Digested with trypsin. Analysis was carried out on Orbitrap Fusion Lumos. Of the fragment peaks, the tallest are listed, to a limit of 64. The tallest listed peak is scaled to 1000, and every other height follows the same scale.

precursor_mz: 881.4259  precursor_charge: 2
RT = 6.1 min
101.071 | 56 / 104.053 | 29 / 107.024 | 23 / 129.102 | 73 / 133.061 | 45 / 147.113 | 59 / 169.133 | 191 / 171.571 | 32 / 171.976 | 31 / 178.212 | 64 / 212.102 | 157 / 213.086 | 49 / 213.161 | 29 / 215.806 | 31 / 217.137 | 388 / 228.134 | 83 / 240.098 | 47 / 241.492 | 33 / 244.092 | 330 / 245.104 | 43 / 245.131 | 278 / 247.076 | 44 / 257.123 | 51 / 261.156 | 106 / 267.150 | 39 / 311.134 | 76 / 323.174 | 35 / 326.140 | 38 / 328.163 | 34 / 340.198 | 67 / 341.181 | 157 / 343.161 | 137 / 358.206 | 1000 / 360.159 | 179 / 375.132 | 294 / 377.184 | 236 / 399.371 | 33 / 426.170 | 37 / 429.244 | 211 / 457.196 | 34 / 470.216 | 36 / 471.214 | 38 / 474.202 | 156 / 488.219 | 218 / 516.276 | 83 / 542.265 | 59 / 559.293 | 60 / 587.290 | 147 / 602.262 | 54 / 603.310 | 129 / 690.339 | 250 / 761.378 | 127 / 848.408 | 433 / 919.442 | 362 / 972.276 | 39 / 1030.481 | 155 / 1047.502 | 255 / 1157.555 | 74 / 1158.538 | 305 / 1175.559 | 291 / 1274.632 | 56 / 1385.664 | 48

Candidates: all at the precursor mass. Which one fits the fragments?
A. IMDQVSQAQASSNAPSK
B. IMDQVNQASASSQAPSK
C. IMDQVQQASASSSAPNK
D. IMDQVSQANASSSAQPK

Option C: IMDQVQQASASSSAPNK.

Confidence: secure
Labelled peaks: y1 (147.11) | y2 (261.16) | y3 (358.21) | y4 (429.24) | y5 (516.28) | y6 (603.31) | y7 (690.34) | y8 (761.38) | y9 (848.41) | y10 (919.44) | y11 (1047.50) | y12 (1175.56) | y13 (1274.63) | b2 (245.13) | b3 (360.16) | b4 (488.22) | b5 (587.29) | y1-H2O (129.10) | y3-H2O (340.20) | y3-NH3 (341.18) | y11-NH3 (1030.48) | y12-H2O (1157.56) | y12-NH3 (1158.54) | y14-NH3 (1385.66) | a2 (217.14) | a5 (559.29) | int. PN (212.10) | int. QV (228.13) | int. DQ (244.09) | int. MD (247.08) | int. QQ (257.12) | int. QQA (328.16) | int. DQV (343.16) | int. MDQ (375.13) | int. MDQV (474.20) | imm Q (101.07) | imm M (104.05)